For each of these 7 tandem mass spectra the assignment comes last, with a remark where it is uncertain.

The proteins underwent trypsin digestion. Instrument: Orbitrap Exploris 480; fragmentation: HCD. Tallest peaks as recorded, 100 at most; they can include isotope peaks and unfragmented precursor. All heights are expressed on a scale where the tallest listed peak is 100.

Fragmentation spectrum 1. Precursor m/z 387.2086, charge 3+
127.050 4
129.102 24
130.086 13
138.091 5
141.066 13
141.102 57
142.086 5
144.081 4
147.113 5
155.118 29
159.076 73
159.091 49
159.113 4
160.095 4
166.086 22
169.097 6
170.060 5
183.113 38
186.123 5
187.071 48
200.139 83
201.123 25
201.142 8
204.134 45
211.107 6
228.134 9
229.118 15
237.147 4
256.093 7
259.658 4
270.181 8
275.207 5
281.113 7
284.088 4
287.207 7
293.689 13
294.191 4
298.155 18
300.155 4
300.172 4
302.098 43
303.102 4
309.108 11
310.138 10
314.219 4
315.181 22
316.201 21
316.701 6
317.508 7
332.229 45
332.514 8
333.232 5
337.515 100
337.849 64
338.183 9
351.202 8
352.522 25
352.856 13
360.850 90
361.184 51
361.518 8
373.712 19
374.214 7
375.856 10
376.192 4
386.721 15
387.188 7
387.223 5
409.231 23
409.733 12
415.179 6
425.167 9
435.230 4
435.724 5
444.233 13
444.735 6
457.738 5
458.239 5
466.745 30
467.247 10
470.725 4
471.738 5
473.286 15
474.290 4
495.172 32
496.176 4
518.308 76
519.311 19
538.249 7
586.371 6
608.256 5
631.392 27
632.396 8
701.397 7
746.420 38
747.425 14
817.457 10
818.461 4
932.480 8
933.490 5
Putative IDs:
1. NLDADIWK[Carbamidomethyl]K	0.75
Fragment assignments: 147.113: y(1); 332.229: y(2); 518.308: y(3); 259.658: y(3)++; 631.392: y(4); 316.201: y(4)++; 746.420: y(5); 373.712: y(5)++; 817.457: y(6); 409.231: y(6)++; 932.480: y(7); 466.745: y(7)++; 228.134: b(2); 129.102: y(1)-H2O; 130.086: y(1)-NH3; 314.219: y(2)-H2O; 457.738: y(7)-H2O++; 211.107: b(2)-NH3; 200.139: a(2); 300.155: int LDA; 302.098: int DAD; 415.179: int LDAD; 159.091: immonium W; 160.095: immonium W M+1; 201.142: a(2) M+1; 303.102: int DAD M+1; 316.701: y(4)++ M+1; 333.232: y(2) M+1; 374.214: y(5)++ M+1; 409.733: y(6)++ M+1; 458.239: y(7)-H2O++ M+1; 467.247: y(7)++ M+1; 519.311: y(3) M+1; 632.396: y(4) M+1; 747.425: y(5) M+1; 818.461: y(6) M+1; 933.490: y(7) M+1

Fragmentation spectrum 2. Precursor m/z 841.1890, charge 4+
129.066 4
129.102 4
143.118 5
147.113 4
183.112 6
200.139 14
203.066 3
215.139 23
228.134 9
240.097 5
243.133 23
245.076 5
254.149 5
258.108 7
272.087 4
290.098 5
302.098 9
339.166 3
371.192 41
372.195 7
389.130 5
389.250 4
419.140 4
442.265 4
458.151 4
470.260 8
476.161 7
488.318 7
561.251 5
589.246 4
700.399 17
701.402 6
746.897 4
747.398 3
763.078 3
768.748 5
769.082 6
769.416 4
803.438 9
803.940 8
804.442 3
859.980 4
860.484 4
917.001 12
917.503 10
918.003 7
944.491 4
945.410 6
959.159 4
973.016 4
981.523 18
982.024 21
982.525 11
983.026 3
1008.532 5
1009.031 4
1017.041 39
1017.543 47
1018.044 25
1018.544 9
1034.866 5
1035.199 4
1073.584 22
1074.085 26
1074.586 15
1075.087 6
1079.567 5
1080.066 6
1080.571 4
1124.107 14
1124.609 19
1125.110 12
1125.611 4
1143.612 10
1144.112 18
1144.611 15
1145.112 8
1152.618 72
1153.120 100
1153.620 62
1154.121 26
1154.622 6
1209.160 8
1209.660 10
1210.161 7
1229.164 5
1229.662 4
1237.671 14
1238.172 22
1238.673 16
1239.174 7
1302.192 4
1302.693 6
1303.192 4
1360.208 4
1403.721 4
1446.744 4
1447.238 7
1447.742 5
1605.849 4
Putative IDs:
1. LEQVSSDEGIGTLAENLLEALREH[Carbamidomethyl]PDVNKK	0.85
Backbone bonds with an ion: 19 of 29
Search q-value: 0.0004
Fragment assignments: 147.113: y(1); 389.250: y(3); 488.318: y(4); 700.399: y(6); 746.897: y(12)++; 803.438: y(13)++; 859.980: y(14)++; 917.001: y(15)++; 981.523: y(16)++; 1017.041: y(17)++; 1073.584: y(18)++; 1124.107: y(19)++; 1152.618: y(20)++; 768.748: y(20)+++; 1209.160: y(21)++; 1237.671: y(22)++; 1302.192: y(23)++; 1446.744: y(26)++; 243.133: b(2); 371.192: b(3); 470.260: b(4); 945.410: b(9); 129.102: y(1)-H2O; 973.016: y(16)-NH3++; 1008.532: y(17)-NH3++; 1143.612: y(20)-H2O++; 1144.112: y(20)-NH3++; 1229.164: y(22)-NH3++; 215.139: a(2); 442.265: a(4); 200.139: int QV-CO; 203.066: int SD; 228.134: int QV; 240.097: int EQ-H2O; 245.076: int DE; 258.108: int EQ; 272.087: int SSD-H2O; 290.098: int SSD; 302.098: int DEG; 389.130: int SDEG; 419.140: int SSDE; 372.195: b(3) M+1; 701.402: y(6) M+1; 747.398: y(12)++ M+1; 769.082: y(20)+++ M+1; 769.416: y(20)+++ M+2; 803.940: y(13)++ M+1; 804.442: y(13)++ M+2; 860.484: y(14)++ M+1; 917.503: y(15)++ M+1; 918.003: y(15)++ M+2; 982.024: y(16)++ M+1; 982.525: y(16)++ M+2; 983.026: y(16)++ M+3; 1009.031: y(17)-NH3++ M+1; 1017.543: y(17)++ M+1; 1018.044: y(17)++ M+2; 1018.544: y(17)++ M+3; 1074.085: y(18)++ M+1; 1074.586: y(18)++ M+2; 1075.087: y(18)++ M+3; 1124.609: y(19)++ M+1; 1125.110: y(19)++ M+2; 1125.611: y(19)++ M+3; 1144.611: y(20)-NH3++ M+1; 1145.112: y(20)-NH3++ M+2; 1153.120: y(20)++ M+1; 1153.620: y(20)++ M+2; 1154.121: y(20)++ M+3; 1209.660: y(21)++ M+1; 1210.161: y(21)++ M+2; 1229.662: y(22)-NH3++ M+1; 1238.172: y(22)++ M+1; 1238.673: y(22)++ M+2; 1239.174: y(22)++ M+3; 1302.693: y(23)++ M+1; 1303.192: y(23)++ M+2; 1447.238: y(26)++ M+1; 1447.742: y(26)++ M+2

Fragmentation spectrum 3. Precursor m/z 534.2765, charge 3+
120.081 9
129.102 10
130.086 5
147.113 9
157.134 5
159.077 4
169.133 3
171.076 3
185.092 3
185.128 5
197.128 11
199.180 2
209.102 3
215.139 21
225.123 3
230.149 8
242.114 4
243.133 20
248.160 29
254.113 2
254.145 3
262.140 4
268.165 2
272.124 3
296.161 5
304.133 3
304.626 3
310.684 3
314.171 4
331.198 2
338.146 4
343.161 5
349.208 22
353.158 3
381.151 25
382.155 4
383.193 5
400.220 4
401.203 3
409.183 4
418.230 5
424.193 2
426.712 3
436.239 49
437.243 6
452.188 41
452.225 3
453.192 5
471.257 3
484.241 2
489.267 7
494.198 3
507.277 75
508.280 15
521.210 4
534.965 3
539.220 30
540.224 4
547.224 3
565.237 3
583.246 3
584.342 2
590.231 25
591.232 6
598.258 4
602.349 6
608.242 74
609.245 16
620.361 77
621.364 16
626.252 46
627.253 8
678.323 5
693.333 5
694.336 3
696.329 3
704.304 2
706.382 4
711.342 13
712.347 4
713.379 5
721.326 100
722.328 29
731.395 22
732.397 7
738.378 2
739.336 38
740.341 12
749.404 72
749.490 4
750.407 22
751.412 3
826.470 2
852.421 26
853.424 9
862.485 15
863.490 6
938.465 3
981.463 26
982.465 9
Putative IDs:
1. [Carbamyl]-AEHASSLLELASTTK	0.90
Backbone bonds with an ion: 12 of 14
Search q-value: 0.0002
Fragment assignments: 147.113: y(1); 248.160: y(2); 349.208: y(3); 436.239: y(4); 507.277: y(5); 254.145: y(5)++; 620.361: y(6); 310.684: y(6)++; 749.404: y(7); 862.485: y(8); 381.151: b(3); 452.188: b(4); 539.220: b(5); 626.252: b(6); 739.336: b(7); 852.421: b(8); 426.712: b(8)++; 981.463: b(9); 129.102: y(1)-H2O; 130.086: y(1)-NH3; 230.149: y(2)-H2O; 331.198: y(3)-H2O; 418.230: y(4)-H2O; 489.267: y(5)-H2O; 602.349: y(6)-H2O; 731.395: y(7)-H2O; 521.210: b(5)-H2O; 608.242: b(6)-H2O; 304.626: b(6)-H2O++; 721.326: b(7)-H2O; 353.158: a(3); 424.193: a(4); 598.258: a(6); 711.342: a(7); 157.134: int LA-CO; 159.077: int AS; 185.128: int LA; 209.102: int HA; 215.139: int LE-CO; 225.123: int LE-H2O; 243.133: int LE; 296.161: int ELA-H2O; 314.171: int ELA; 338.146: int EHA; 401.203: int ELAS; 382.155: b(3) M+1; 437.243: y(4) M+1; 453.192: b(4) M+1; 508.280: y(5) M+1; 540.224: b(5) M+1; 609.245: b(6)-H2O M+1; 621.364: y(6) M+1; 627.253: b(6) M+1; 712.347: a(7) M+1; 722.328: b(7)-H2O M+1; 732.397: y(7)-H2O M+1; 740.341: b(7) M+1; 750.407: y(7) M+1; 751.412: y(7) M+2; 853.424: b(8) M+1; 863.490: y(8) M+1; 982.465: b(9) M+1

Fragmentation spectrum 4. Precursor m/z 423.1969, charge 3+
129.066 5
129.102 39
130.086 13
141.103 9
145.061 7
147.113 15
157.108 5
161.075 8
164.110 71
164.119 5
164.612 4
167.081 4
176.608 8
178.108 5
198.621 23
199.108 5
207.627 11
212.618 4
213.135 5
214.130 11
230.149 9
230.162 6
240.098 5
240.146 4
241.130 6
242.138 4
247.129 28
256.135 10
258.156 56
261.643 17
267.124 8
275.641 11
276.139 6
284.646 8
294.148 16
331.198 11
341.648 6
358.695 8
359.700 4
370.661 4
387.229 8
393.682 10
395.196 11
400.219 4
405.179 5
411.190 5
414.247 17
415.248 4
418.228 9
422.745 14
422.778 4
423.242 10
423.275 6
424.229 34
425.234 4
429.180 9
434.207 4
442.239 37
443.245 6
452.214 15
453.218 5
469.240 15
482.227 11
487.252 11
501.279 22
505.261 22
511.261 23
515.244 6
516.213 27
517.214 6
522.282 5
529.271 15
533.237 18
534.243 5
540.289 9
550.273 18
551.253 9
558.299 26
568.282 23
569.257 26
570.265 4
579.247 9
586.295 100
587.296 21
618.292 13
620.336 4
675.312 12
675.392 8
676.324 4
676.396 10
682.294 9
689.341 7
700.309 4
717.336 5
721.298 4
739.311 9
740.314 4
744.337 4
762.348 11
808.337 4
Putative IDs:
1. RTPSSGMS[Dehydrated]STM[Oxidation]K	0.85
2. RTPSSGMSS[Dehydrated]TM[Oxidation]K	0.05
These differ only in where the modification sits.
Backbone bonds with an ion: 10 of 11
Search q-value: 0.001
Fragment assignments (top candidate): 147.113: y(1); 294.148: y(2); 395.196: y(3); 482.227: y(4); 551.253: y(5); 682.294: y(6); 341.648: y(6)++; 739.311: y(7); 258.156: b(2); 178.108: b(3)++; 442.239: b(4); 529.271: b(5); 586.295: b(6); 717.336: b(7); 393.682: b(8)++; 129.102: y(1)-H2O; 130.086: y(1)-NH3; 230.149: y(2)-CH4SO; 276.139: y(2)-H2O; 331.198: y(3)-CH4SO; 418.228: y(4)-CH4SO; 487.252: y(5)-CH4SO; 533.237: y(5)-H2O; 267.124: y(5)-H2O++; 618.292: y(6)-CH4SO; 675.312: y(7)-CH4SO; 721.298: y(7)-H2O; 762.348: y(8)-CH4SO; 808.337: y(8)-H2O; 240.146: b(2)-H2O; 241.130: b(2)-NH3; 212.618: b(4)-H2O++; 511.261: b(5)-H2O; 256.135: b(5)-H2O++; 568.282: b(6)-H2O; 284.646: b(6)-H2O++; 700.309: b(7)-NH3; 230.162: a(2); 414.247: a(4); 501.279: a(5); 558.299: a(6); 689.341: a(7); 145.061: int SG; 199.108: int TP; 415.248: a(4) M+1; 443.245: b(4) M+1; 534.243: y(5)-H2O M+1; 587.296: b(6) M+1; 740.314: y(7) M+1

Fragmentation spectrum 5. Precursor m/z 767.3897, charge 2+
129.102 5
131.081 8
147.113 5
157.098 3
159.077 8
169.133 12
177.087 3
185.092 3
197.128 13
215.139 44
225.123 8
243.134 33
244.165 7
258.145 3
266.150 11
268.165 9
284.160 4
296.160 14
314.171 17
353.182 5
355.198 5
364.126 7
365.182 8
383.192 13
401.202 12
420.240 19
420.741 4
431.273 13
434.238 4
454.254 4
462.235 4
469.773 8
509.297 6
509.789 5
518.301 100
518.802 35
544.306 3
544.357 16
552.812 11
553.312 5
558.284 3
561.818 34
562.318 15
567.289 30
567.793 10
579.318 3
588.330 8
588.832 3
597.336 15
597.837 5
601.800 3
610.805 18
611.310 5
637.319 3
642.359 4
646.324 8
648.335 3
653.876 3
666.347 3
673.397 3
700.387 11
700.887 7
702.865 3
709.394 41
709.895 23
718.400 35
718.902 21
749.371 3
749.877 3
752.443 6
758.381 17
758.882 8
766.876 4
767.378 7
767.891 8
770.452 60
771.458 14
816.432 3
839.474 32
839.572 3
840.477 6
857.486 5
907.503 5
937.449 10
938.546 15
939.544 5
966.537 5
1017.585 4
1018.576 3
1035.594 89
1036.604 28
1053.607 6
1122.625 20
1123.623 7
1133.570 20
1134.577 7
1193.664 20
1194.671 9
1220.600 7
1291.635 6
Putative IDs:
1. ELASPVS[Phospho]PELRQK	0.99
Backbone bonds with an ion: 10 of 12
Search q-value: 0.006
Fragment assignments: 147.113: y(1); 431.273: y(3); 544.357: y(4); 673.397: y(5); 770.452: y(6); 937.449: y(7); 1133.570: y(9); 567.289: y(9)++; 1220.600: y(10); 610.805: y(10)++; 1291.635: y(11); 646.324: y(11)++; 702.865: y(12)++; 243.134: b(2); 314.171: b(3); 401.202: b(4); 129.102: y(1)-H2O; 258.145: y(2)-NH3; 752.443: y(6)-H2O; 839.474: y(7)-H3PO4; 420.240: y(7)-H3PO4++; 938.546: y(8)-H3PO4; 469.773: y(8)-H3PO4++; 1035.594: y(9)-H3PO4; 518.301: y(9)-H3PO4++; 558.284: y(9)-H2O++; 1122.625: y(10)-H3PO4; 561.818: y(10)-H3PO4++; 601.800: y(10)-H2O++; 1193.664: y(11)-H3PO4; 597.336: y(11)-H3PO4++; 637.319: y(11)-H2O++; 653.876: y(12)-H3PO4++; 225.123: b(2)-H2O; 296.160: b(3)-H2O; 383.192: b(4)-H2O; 579.318: b(6)-H2O; 666.347: b(7)-H3PO4; 215.139: a(2); 718.400: precursor-H3PO4++; 758.381: precursor-H2O++; 131.081: int AS-CO; 157.098: int SP-CO; 159.077: int AS; 169.133: int PV-CO; 185.092: int SP; 197.128: int PV; 266.150: int SPV-H2O; 284.160: int SPV; 355.198: int ASPV; 364.126: int PVS[Phospho]; 420.741: y(7)-H3PO4++ M+1; 518.802: y(9)-H3PO4++ M+1; 562.318: y(10)-H3PO4++ M+1; 567.793: y(9)++ M+1; 597.837: y(11)-H3PO4++ M+1; 611.310: y(10)++ M+1; 718.902: precursor-H3PO4++ M+1; 758.882: precursor-H2O++ M+1; 771.458: y(6) M+1; 840.477: y(7)-H3PO4 M+1; 939.544: y(8)-H3PO4 M+1; 1036.604: y(9)-H3PO4 M+1; 1123.623: y(10)-H3PO4 M+1; 1134.577: y(9) M+1; 1194.671: y(11)-H3PO4 M+1

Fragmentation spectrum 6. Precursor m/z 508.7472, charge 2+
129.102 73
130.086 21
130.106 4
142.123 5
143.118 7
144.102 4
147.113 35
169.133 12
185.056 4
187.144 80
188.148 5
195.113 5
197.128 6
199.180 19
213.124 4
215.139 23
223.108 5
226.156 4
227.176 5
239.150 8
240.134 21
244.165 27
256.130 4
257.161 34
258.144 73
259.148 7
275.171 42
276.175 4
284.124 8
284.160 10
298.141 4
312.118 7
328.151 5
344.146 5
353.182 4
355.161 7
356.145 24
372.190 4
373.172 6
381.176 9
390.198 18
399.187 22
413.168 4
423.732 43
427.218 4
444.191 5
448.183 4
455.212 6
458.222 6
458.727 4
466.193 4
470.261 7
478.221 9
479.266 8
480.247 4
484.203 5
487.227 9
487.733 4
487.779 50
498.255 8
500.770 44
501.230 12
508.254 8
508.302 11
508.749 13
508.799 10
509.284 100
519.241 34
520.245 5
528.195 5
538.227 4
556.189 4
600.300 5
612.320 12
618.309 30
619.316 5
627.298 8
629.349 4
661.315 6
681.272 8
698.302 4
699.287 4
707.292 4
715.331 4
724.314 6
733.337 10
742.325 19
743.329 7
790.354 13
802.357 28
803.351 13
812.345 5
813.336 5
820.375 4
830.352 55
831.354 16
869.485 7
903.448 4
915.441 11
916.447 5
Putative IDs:
1. TLS[Dehydrated]DVEDQK	0.80
2. TLSD[Dehydrated]VEDQK	0.10
These differ only in where the modification sits.
Fragment assignments (top candidate): 147.113: y(1); 275.171: y(2); 390.198: y(3); 519.241: y(4); 618.309: y(5); 733.337: y(6); 802.357: y(7); 915.441: y(8); 458.222: y(8)++; 215.139: b(2); 284.160: b(3); 399.187: b(4); 498.255: b(5); 627.298: b(6); 742.325: b(7); 129.102: y(1)-H2O; 130.086: y(1)-NH3; 257.161: y(2)-H2O; 258.144: y(2)-NH3; 372.190: y(3)-H2O; 373.172: y(3)-NH3; 501.230: y(4)-H2O; 600.300: y(5)-H2O; 715.331: y(6)-H2O; 197.128: b(2)-H2O; 381.176: b(4)-H2O; 480.247: b(5)-H2O; 724.314: b(7)-H2O; 187.144: a(2); 470.261: a(5); 508.749: precursor++; 185.056: int S[Dehydrated]D; 284.124: int S[Dehydrated]DV; 298.141: int LS[Dehydrated]D; 344.146: int DVE; 413.168: int S[Dehydrated]DVE; 130.106: y(1)-H2O M+1; 188.148: a(2) M+1; 259.148: y(2)-NH3 M+1; 276.175: y(2) M+1; 458.727: y(8)++ M+1; 520.245: y(4) M+1; 619.316: y(5) M+1; 743.329: b(7) M+1; 916.447: y(8) M+1

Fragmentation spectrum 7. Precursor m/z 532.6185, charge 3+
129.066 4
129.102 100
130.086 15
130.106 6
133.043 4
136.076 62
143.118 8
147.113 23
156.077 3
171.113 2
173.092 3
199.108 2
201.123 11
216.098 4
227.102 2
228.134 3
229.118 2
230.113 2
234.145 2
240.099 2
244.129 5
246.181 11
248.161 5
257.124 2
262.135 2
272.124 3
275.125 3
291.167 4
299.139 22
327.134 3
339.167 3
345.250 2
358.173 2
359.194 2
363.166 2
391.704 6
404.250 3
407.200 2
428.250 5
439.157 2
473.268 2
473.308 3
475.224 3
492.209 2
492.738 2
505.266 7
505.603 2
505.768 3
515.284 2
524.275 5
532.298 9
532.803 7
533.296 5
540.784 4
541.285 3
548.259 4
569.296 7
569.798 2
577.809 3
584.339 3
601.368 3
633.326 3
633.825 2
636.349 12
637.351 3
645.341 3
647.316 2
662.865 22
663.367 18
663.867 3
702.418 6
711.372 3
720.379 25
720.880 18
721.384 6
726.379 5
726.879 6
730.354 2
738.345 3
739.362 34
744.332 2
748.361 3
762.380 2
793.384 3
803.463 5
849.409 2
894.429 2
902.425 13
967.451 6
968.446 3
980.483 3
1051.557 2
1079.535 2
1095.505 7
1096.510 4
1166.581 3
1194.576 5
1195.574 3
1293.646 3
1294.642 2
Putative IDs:
1. [Carbamidomethyl]-VDTRYTTTQQVVK	0.85
Backbone bonds with an ion: 9 of 12
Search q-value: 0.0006
Fragment assignments: 147.113: y(1); 246.181: y(2); 345.250: y(3); 473.308: y(4); 601.368: y(5); 702.418: y(6); 803.463: y(7); 662.865: y(11)++; 720.379: y(12)++; 272.124: b(2); 793.384: b(6); 894.429: b(7); 130.086: y(1)-NH3; 584.339: y(5)-NH3; 711.372: y(12)-H2O++; 129.102: a(1); 244.129: a(2); 228.134: int QV; 230.113: int TQ; 257.124: int QQ; 358.173: int TQQ; 136.076: immonium Y; 130.106: a(1) M+1; 663.367: y(11)++ M+1; 663.867: y(11)++ M+2; 720.880: y(12)++ M+1; 721.384: y(12)++ M+2